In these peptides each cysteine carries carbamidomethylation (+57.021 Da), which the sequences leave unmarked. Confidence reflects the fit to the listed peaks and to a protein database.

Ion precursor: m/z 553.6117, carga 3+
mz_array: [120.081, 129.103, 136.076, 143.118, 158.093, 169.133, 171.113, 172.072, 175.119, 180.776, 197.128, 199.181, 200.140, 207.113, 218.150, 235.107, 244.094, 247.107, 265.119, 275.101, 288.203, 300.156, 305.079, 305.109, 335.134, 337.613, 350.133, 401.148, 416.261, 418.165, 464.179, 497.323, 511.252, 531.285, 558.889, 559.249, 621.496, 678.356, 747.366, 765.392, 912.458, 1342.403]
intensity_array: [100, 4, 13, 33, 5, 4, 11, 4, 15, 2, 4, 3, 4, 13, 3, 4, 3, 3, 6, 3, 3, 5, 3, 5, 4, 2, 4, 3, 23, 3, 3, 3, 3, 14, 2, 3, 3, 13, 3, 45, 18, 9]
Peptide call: AVEYGNLFSFDQIR, 99%
PTMs: none
Calculated mass: 1657.8100 Da
Share of listed intensity explained: 81%
Bond coverage: 9 of 13
Residues the ladder does not order: A1-V2, Y4-L7
Fragment assignments: 120.08 imm(F), 765.39 y6, 143.12 a2, 416.26 y3, 912.46 y7, 175.12 y1, 531.29 y4, 678.36 y5, 207.11 int. FS-CO, 136.08 imm(Y), 171.11 b2, 158.09 y1-NH3, 300.16 b3, 235.11 int. FS, 335.13 int. YGN, 350.13 int. EYG, 172.07 int. GN, 747.37 b7, 288.20 y2, 464.18 int. EYGN, 244.09 int. DQ

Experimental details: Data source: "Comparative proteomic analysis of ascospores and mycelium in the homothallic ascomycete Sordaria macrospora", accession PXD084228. The specimen is from Sordaria macrospora. Sample conditions: genotype: wild type; medium: SWG medium. Proteins were proteolysed with trypsin. Fragmentation by HCD; spectra measured on Q Exactive HF.